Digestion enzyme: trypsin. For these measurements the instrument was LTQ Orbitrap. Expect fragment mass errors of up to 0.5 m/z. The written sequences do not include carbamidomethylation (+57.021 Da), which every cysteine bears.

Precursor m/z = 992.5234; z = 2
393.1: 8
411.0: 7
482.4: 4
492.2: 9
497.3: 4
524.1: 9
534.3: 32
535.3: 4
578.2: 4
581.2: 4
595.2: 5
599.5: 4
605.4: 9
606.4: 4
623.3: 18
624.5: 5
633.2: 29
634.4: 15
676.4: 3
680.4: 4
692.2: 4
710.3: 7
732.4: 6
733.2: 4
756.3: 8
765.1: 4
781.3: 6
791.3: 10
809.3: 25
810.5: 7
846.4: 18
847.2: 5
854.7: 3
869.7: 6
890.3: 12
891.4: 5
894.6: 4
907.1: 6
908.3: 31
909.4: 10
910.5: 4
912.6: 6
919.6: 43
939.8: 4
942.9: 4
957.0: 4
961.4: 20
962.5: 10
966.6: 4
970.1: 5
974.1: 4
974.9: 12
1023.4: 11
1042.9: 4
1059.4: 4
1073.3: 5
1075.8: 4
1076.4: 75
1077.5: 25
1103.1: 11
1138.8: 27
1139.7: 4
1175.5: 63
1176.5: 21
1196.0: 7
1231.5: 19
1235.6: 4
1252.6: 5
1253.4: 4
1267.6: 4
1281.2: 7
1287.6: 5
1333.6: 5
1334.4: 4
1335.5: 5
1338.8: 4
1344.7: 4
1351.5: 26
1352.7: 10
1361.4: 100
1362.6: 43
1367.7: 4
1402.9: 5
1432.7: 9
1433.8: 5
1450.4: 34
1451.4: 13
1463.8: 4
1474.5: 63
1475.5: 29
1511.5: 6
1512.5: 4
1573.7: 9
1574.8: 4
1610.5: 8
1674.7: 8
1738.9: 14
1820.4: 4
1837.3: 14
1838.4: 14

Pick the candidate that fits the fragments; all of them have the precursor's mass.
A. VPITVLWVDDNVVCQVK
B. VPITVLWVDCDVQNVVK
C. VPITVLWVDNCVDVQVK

Candidate A.

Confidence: 99%
Explained peaks: y4 = 534.3, y5 = 633.2, y6 = 732.4, y7 = 846.4, y8 = 961.4, y9 = 1076.4, y10 = 1175.5, y11 = 1361.4, y12 = 1474.5, y13 = 1573.7, y14 = 1674.7, b4 = 411.0, b6 = 623.3, b7 = 809.3, b8 = 908.3, b9 = 1023.4, b11 = 1252.6, b12 = 1351.5, b13 = 1450.4, b15 = 1738.9, y9-NH3 = 1059.4, b4-H2O = 393.1, b5-H2O = 492.2, b6-H2O = 605.4, b7-H2O = 791.3, b8-H2O = 890.3, b11-NH3 = 1235.6, b12-H2O = 1333.6, b13-H2O = 1432.7, a5 = 482.4, a6 = 595.2, a7 = 781.3, y4 isotope = 535.3, b6-H2O isotope = 606.4, b6 isotope = 624.5, y5 isotope = 634.4, b7 isotope = 810.5, y7 isotope = 847.2, b8-H2O isotope = 891.4, b8 isotope = 909.4, y8 isotope = 962.5, y9 isotope = 1077.5, y10 isotope = 1176.5, b11 isotope = 1253.4, b12 isotope = 1352.7, b13 isotope = 1451.4, y12 isotope = 1475.5, y13 isotope = 1574.8